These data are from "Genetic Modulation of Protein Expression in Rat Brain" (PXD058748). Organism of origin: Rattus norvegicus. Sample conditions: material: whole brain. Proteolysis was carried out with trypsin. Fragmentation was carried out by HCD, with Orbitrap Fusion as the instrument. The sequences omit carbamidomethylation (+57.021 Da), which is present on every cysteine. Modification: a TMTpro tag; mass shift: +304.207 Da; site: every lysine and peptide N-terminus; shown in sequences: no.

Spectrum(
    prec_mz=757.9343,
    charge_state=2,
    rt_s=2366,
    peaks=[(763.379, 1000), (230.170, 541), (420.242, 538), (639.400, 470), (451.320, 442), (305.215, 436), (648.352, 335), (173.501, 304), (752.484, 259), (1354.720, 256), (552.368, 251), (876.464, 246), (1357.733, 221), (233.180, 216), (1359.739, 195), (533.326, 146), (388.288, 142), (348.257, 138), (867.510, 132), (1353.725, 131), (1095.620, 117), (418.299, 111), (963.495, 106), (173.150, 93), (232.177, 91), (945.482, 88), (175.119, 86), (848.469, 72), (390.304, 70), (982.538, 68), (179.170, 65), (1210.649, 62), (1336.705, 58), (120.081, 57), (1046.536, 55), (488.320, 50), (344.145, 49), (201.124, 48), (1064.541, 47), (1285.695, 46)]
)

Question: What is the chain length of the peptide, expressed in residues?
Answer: Residue count: 8.

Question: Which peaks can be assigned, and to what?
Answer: 763.379 b4+; 420.242 b1+; 639.400 y3+; 451.320 y1+; 305.215 tag ion; 648.352 b3+; 752.484 y4+; 552.368 y2+; 876.464 b5+; 533.326 b2+; 867.510 y5+; 1095.620 y7+; 963.495 b6+; 945.482 b6-H2O+; 848.469 a5+; 982.538 y6+; 1046.536 b7-H2O+; 344.145 int(LDD); 201.124 int(IS); 1064.541 b7+

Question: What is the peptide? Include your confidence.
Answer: DLDDISTK
Confidence: firm, 99%

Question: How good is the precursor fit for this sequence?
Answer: The theoretical m/z is 757.9315, which gives an error of +3.7 ppm.